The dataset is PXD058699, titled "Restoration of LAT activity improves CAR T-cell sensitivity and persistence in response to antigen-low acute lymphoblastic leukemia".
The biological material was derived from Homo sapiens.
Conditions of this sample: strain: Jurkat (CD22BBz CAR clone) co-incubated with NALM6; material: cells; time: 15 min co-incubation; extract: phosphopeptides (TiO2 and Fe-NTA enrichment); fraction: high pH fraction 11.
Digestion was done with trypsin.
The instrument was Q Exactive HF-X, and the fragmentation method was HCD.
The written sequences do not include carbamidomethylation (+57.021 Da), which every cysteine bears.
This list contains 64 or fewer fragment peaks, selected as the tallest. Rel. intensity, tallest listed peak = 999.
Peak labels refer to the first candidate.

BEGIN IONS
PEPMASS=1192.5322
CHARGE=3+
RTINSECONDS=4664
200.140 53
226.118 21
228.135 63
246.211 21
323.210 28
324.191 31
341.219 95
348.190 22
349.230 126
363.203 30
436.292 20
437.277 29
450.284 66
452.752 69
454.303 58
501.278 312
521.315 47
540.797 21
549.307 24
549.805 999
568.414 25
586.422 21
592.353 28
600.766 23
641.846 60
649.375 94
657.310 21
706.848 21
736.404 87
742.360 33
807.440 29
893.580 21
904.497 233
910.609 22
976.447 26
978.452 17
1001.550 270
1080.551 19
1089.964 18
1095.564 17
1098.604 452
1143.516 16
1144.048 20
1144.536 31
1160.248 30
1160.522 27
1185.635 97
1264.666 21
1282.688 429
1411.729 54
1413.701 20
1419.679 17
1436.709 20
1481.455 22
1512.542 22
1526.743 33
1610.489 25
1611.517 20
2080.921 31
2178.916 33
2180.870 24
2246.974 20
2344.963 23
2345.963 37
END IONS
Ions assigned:
200.140  a_2
226.118  internal PQ
228.135  b_2
246.211  internal LK[Label:2H(4)]
323.210  b_3-18
324.191  b_3-17
341.219  b_3
349.230  y_3
363.203  internal PPPA
436.292  b_4-18
437.277  b_4-17
452.752  y_10^2
454.303  b_4
501.278  y_11^2
521.315  y_5
540.797  y_12-18^2
549.805  y_12^2
568.414  b_5-18
586.422  b_5
592.353  y_6
641.846  y_14^2
649.375  y_7
736.404  y_8
807.440  y_9
893.580  b_8-17
904.497  y_10
910.609  b_8
1001.550  y_11
1098.604  y_12
1185.635  y_13
1264.666  y_14-18
1282.688  y_14
1411.729  y_15
1419.679  b_12-17
1436.709  b_12
Putative IDs:
- QVLLK[Label:2H(4)]PQVS[Phospho]EDDDDS[Phospho]DTDEPSPPPASGAATPAR[Label:13C(6)], probability 0.75
- QVLLK[Label:2H(4)]PQVS[Phospho]EDDDDSDT[Phospho]DEPSPPPASGAATPAR[Label:13C(6)], probability 0.20
Too few site-determining ions to place the modification firmly.
Protein: MLX-interacting protein (MLXIP, Q9HAP2)
Organism: Homo sapiens